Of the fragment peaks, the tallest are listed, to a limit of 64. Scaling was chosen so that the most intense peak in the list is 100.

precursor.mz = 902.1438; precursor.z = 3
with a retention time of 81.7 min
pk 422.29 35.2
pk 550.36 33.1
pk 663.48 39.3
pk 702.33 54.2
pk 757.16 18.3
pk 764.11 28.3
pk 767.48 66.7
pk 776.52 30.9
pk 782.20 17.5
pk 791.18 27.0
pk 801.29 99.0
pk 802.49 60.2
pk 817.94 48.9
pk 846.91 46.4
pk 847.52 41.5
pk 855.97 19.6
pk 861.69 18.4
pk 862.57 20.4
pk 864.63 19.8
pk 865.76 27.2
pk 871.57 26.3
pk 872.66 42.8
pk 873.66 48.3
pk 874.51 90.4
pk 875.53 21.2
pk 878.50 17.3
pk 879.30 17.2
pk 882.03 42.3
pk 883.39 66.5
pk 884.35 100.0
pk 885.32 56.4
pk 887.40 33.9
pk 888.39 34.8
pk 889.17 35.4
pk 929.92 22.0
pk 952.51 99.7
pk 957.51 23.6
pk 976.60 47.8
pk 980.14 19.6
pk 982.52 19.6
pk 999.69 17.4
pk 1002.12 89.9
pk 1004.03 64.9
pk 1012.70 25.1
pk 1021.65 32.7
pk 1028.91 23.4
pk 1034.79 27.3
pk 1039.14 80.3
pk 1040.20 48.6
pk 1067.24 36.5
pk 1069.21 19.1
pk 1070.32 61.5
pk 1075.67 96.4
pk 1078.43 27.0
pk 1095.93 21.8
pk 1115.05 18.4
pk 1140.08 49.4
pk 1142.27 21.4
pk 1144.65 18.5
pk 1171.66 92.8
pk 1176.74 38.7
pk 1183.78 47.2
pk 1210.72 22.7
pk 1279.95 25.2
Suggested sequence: VN(-17.03)AASEFVVGLTGAASATVEALIQQFK, probability 0.65 or anything else, probability 0.35
Identified fragments:
pk 422.29 35.2 y3+
pk 550.36 33.1 y4+
pk 663.48 39.3 y5+
pk 702.33 54.2 b7+
pk 757.16 18.3 none
pk 764.11 28.3 none
pk 767.48 66.7 y15++
pk 776.52 30.9 y6+
pk 782.20 17.5 none
pk 791.18 27.0 none
pk 801.29 99.0 none
pk 802.49 60.2 none
pk 817.94 48.9 y16++
pk 846.91 46.4 none
pk 847.52 41.5 y7+
pk 855.97 19.6 b19-H2O++
pk 861.69 18.4 none
pk 862.57 20.4 none
pk 864.63 19.8 none
pk 865.76 27.2 none
pk 871.57 26.3 none
pk 872.66 42.8 none
pk 873.66 48.3 none
pk 874.51 90.4 y17++
pk 875.53 21.2 none
pk 878.50 17.3 none
pk 879.30 17.2 none
pk 882.03 42.3 none
pk 883.39 66.5 none
pk 884.35 100.0 none
pk 885.32 56.4 none
pk 887.40 33.9 none
pk 888.39 34.8 none
pk 889.17 35.4 none
pk 929.92 22.0 b20++
pk 952.51 99.7 y19++
pk 957.51 23.6 b10+
pk 976.60 47.8 y8+
pk 980.14 19.6 none
pk 982.52 19.6 none
pk 999.69 17.4 none
pk 1002.12 89.9 y20++
pk 1004.03 64.9 none
pk 1012.70 25.1 b22-H2O++
pk 1021.65 32.7 b22++
pk 1028.91 23.4 none
pk 1034.79 27.3 none
pk 1039.14 80.3 none
pk 1040.20 48.6 none
pk 1067.24 36.5 none
pk 1069.21 19.1 b23-H2O++
pk 1070.32 61.5 none
pk 1075.67 96.4 y9+
pk 1078.43 27.0 b23++
pk 1095.93 21.8 none
pk 1115.05 18.4 none
pk 1140.08 49.4 y22++
pk 1142.27 21.4 b24++
pk 1144.65 18.5 none
pk 1171.66 92.8 b12+
pk 1176.74 38.7 y10+
pk 1183.78 47.2 y23++
pk 1210.72 22.7 none
pk 1279.95 25.2 b26++

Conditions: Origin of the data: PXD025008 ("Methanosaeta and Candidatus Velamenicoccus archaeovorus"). Sample conditions: run type: fraction series; organism: Methanosaeta and Candidatus Velamenicoccus archaeovorus (enrichment culture); material: cells; medium: methanogenic medium with limonene as carbon source; fraction: gel slice 10. Proteins were proteolysed with trypsin. Fragmentation by CID; spectra measured on LTQ Orbitrap Velos. MS2 resolution: low (0.5 m/z tolerance).